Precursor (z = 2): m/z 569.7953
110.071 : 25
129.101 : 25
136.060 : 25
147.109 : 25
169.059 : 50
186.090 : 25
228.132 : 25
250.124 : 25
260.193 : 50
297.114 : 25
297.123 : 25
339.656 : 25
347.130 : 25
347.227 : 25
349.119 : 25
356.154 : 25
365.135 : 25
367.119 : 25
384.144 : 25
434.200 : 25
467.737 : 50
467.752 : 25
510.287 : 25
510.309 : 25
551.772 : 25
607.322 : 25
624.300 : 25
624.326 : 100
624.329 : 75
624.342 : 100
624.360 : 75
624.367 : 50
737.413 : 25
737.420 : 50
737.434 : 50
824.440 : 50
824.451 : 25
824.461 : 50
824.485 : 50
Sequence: EGQSINYSLK
P(correct): 0.99
Other candidates: none
Modifications: none; Calculated monoisotopic mass: 1137.5666 Da; Mass error: +8.3 ppm; Share of listed intensity explained: 29%; Cleavages seen: 7 of 9; Protein: Large ribosomal subunit protein uL23c (rpl23, Q8HTL3); Species: Chlamydomonas reinhardtii
Matched peaks:
129.101 y_1-H2O
147.109 y_1
169.059 b_2-H2O
260.193 y_2
297.123 b_3-H2O
347.227 y_3
384.144 b_4-H2O
467.752 y_8-H2O++
510.287 y_4
624.329 y_5
737.420 y_6
824.451 y_7

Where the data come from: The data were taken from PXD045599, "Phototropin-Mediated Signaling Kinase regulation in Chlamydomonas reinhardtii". Sample source (organism): Chlamydomonas reinhardtii. The digesting enzyme was trypsin. Instrument = TripleTOF 5600.